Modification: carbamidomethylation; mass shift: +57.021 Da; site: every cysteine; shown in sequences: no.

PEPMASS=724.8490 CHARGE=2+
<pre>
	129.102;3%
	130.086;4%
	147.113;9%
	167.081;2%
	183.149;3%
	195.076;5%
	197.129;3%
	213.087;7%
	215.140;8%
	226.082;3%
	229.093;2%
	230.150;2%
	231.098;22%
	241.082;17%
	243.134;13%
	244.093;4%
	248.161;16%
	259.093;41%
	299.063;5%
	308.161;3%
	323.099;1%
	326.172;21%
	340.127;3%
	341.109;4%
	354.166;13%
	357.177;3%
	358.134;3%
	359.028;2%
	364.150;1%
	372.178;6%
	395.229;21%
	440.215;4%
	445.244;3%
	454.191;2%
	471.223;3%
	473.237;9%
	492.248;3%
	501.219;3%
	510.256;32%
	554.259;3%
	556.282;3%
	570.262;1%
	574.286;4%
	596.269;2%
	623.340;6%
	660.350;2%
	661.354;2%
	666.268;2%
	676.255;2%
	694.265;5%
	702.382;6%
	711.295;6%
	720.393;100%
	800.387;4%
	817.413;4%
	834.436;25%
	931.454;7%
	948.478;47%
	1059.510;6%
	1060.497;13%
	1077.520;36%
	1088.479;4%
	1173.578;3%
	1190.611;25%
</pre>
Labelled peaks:
720.393 y6
948.478 y8
259.093 b2
1077.520 y9
510.256 y4
834.436 y7
1190.611 y10
231.098 a2
326.172 internal PID
395.229 y3
241.082 b2-H2O
248.161 y2
354.166 b3-H2O
1060.497 y9-NH3
243.134 internal EL
473.237 internal PIDF
147.113 y1
215.140 internal EL-CO
931.454 y8-NH3
623.340 y5
711.295 b6-H2O
702.382 y6-H2O
372.178 b3
1059.510 y9-H2O
817.413 y7-NH3
574.286 internal PIDFT
130.086 y1-NH3
244.093 internal EN
440.215 internal NPID
340.127 internal ENN-H2O
226.082 internal EN-H2O
492.248 y4-H2O
129.102 y1-H2O
501.219 b4
357.177 internal LEN
1173.578 y10-NH3
358.134 internal ENN
471.223 internal LENN
229.093 internal NN
230.150 y2-H2O
364.150 internal DFT
Likeliest peptide: EELENNPIDFTK
Match confidence: near certain
Theoretical neutral mass: 1447.6831 Da
Mass error: +0.2 ppm
Explained intensity: 89%
Taxon: Trichoplusia ni
Observed mass: 1447.683 Da
Order taken from the database: none

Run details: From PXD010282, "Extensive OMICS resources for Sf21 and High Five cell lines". The study covers Spodoptera frugiperda and Trichoplusia ni. enzyme=trypsin. Fragment peaks have been charge-reduced to 1+ wherever their charge could be determined.